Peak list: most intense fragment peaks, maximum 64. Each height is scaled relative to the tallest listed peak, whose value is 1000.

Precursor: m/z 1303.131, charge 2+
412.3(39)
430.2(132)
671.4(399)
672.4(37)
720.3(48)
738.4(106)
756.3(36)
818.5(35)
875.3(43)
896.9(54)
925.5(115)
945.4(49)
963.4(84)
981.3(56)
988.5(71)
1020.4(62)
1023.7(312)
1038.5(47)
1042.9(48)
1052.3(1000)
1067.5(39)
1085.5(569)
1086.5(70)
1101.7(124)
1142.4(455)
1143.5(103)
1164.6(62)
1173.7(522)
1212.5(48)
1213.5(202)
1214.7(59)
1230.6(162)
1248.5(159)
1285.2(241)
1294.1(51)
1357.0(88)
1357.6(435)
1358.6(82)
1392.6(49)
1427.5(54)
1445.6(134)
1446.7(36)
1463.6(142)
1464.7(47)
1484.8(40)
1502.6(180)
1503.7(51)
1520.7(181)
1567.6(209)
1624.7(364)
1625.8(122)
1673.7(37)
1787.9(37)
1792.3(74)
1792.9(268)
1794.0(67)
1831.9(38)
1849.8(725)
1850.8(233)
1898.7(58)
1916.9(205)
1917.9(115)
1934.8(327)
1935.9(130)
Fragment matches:
430.2 → y4
671.4 → y7
818.5 → y8
875.3 → y9
988.5 → y10
1085.5 → y11
1142.4 → y12
1213.5 → y13
1357.6 → y15
1567.6 → y17
1624.7 → y18
1792.9 → y20
896.9 → y20++
1849.8 → y21
925.5 → y21++
1023.7 → y23++
1052.3 → y24++
1101.7 → y25++
1173.7 → y27++
756.3 → b9
981.3 → b12
1038.5 → b13
1248.5 → b15
1392.6 → b17
1463.6 → b18
1520.7 → b19
1787.9 → b22
1934.8 → b23
412.3 → y4-H2O
1067.5 → y11-H2O
1831.9 → y21-H2O
1042.9 → y24-H2O++
1164.6 → y27-H2O++
738.4 → b9-H2O
963.4 → b12-H2O
1020.4 → b13-H2O
1230.6 → b15-H2O
1445.6 → b18-H2O
1502.6 → b19-H2O
1916.9 → b23-H2O
1294.1 → precursor-H2O++
672.4 → y7 M+1
1086.5 → y11 M+1
1143.5 → y12 M+1
1214.7 → y13 M+1
1358.6 → y15 M+1
1446.7 → b18-H2O M+1
1464.7 → b18 M+1
1503.7 → b19-H2O M+1
1625.8 → y18 M+1
1794.0 → y20 M+1
1850.8 → y21 M+1
1917.9 → b23-H2O M+1
1935.9 → b23 M+1
Hits: {"GSDGSVGPVGPAGPIGSAGPP[Oxidation]GFP[Oxidation]GAP[Oxidation]GP[Oxidation]K": 0.90, "GSDGSVGPVGPAGPIGSAGP[Oxidation]PGFP[Oxidation]GAP[Oxidation]GP[Oxidation]K": 0.10}
Molecular formula: C113H173N31O40; Monoisotopic mass: 2604.2456 Da; Matched intensity: 93%; Backbone bonds with an ion: 17 of 29; Organism: Homo sapiens; Measured neutral mass: 2604.247 Da; Stretches of unproven order: G1-D3, G4-S5, P8-V9, P11-A12, P14-I15, G16-S17, P24-A26, P27-K30

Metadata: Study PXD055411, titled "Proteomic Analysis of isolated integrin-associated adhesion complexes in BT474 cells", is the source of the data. Sample: Homo sapiens. The sample: strain: BT474; material: isolated integrin-associated adhesion complexes. The spectra were recorded on LTQ FT. Expect fragment mass errors of up to 0.5 m/z.